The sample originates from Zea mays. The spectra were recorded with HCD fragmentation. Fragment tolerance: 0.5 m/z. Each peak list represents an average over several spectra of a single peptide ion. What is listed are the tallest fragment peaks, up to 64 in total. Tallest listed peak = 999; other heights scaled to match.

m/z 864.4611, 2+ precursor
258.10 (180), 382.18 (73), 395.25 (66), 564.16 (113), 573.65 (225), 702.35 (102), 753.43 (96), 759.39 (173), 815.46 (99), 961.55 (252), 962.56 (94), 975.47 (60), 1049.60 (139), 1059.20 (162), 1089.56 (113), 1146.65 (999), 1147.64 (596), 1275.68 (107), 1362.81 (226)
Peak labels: 1049.60 y9, 1146.65 y10, 573.65 y10(2+), 1275.68 y11, 1362.81 y12, 258.10 y2-NH3, 961.55 y8-NH3, 564.16 b5-H2O, 962.56 y8-NH3 M+1, 1147.64 y10 M+1
Peptide matches:
1. M(+15.99)AFSEPAILHNLLQK, probability 0.90
Modifications: oxidation on M1
Calculated mass: 1726.9076 Da
Bond coverage: 4 of 14